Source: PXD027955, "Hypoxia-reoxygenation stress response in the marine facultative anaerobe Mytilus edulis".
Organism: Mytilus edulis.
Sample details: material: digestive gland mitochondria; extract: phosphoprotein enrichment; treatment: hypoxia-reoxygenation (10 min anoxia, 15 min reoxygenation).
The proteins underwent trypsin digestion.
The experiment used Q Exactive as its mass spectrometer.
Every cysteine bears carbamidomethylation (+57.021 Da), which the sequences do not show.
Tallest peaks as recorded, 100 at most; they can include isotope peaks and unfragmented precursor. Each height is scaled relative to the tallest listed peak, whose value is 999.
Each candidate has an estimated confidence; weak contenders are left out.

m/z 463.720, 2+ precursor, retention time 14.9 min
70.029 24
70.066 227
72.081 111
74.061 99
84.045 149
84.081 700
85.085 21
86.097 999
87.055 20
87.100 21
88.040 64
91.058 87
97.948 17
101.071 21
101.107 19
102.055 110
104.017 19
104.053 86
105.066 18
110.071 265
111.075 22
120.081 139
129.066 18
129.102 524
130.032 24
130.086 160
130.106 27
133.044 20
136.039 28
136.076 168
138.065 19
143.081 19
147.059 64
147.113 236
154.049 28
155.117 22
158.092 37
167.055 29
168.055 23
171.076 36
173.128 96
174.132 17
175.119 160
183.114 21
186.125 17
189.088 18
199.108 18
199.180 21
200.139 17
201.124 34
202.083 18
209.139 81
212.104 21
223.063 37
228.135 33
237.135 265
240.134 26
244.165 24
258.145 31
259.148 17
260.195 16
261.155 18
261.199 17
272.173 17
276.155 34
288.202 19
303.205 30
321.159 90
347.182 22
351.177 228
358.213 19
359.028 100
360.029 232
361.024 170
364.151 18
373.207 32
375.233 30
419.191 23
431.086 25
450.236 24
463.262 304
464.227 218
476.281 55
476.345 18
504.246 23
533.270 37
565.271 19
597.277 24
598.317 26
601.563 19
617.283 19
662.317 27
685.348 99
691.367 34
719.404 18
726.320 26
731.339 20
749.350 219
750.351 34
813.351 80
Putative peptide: LSEM(ox)M(ox)GVK (almost certain, 99%)
PTMs: oxidation on M4 and oxidation on M5; Chemical formula: C37H67N9O14S2; Calculated monoisotopic mass: 925.4249 Da; Bonds covered: 6 of 7; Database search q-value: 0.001; Neutral mass: 925.425 Da
Identified fragments:
72.081  imm(V)
84.045  imm(E-18)
84.081  imm(K-17)
85.085  imm(K-17) iso1
86.097  imm(L/I)
87.100  imm(L/I) iso1
101.107  imm(K)
102.055  imm(E)
104.053  imm(M)
129.102  y1-18
130.086  y1-17
130.106  y1-18 iso1
147.113  y1
173.128  a2
174.132  a2 iso1
183.114  b2-18
201.124  b2
303.205  y3
450.236  y4
597.277  y5
662.317  y6-64
726.320  y6
749.350  y7-64
750.351  y7-64 iso1
813.351  y7